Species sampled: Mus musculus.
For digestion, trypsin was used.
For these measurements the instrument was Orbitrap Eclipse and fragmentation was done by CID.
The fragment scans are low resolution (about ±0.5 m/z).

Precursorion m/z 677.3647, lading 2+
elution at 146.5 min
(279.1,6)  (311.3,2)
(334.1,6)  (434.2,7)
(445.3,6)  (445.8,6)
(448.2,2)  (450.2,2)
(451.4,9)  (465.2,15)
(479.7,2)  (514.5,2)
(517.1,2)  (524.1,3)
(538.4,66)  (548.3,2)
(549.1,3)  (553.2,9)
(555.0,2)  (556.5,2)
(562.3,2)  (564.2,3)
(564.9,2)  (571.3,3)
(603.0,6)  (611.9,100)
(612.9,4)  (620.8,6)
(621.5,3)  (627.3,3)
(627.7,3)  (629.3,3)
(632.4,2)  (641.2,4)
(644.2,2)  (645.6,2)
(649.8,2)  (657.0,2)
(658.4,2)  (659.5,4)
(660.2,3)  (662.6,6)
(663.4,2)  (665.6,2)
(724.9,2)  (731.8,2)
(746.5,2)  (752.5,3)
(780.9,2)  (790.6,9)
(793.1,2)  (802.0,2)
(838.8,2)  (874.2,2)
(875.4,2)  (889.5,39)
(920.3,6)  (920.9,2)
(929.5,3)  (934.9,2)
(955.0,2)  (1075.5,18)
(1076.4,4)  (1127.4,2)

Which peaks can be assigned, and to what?
279.1 → y2 +FL
465.2 → y3 +W
564.2 → y4 +V
920.3 → y7 +PMQ
434.2 → b1 +(tmtpro)-E
790.6 → b4 +PMQ
889.5 → b5 +V
1075.5 → b6 +W
644.2 → b3-H2O
1076.4 → b6 iso1

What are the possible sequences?
(tmtpro)-EPMQVWFL
Chance of being right: 98%
Close rivals: none in contention